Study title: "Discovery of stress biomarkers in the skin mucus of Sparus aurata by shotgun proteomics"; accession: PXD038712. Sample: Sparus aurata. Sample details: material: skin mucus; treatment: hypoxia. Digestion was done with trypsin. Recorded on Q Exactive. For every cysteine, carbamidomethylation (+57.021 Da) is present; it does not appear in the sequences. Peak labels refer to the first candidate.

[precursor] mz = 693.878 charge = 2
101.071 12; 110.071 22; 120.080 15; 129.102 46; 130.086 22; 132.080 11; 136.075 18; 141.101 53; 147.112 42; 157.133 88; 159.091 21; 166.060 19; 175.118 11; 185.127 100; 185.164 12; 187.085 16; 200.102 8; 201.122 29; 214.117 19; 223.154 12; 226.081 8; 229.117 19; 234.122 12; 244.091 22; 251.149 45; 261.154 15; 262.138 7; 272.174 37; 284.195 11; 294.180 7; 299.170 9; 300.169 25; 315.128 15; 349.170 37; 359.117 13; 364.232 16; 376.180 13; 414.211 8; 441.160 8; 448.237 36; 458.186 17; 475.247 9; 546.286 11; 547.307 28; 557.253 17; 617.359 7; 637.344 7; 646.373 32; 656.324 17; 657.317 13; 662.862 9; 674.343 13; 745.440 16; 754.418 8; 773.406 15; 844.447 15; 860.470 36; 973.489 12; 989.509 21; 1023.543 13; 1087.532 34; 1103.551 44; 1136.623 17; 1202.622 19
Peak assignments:
147.112  y1+
262.138  y2+
349.170  y3+
448.237  y4+
547.307  y5+
646.373  y6+
745.440  y7+
860.470  y8+
989.509  y9+
1103.551  y10+
1202.622  y11+
185.127  b2+
284.195  b3+
129.102  y1-H2O+
130.086  y1-NH3+
157.133  a2+
359.117  internal NED
458.186  internal VNED
Plausible peptides:
1. ALVNEDVVVVSDK (confidence 99%)
Formula: C60H103N15O22
Theoretical neutral mass: 1385.7402 Da
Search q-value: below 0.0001
Protein: Poly [ADP-ribose] polymerase (parp14rs1, A0A671VZ19)
Taxon: Sparus aurata
Observed mass: 1385.741 Da
Order not shown by the fragments: A1-L2
Likely interfering peptide: LWNEAVQAVDNK (2+, m/z 693.85): y2+ 261.154, b2+ 300.169, y3+ 376.180, b3+ 414.211, y4+ 475.247, y5+ 546.286, y6+ 674.343, y7+ 773.406, y8+ 844.447, y9+ 973.489, y10+ 1087.532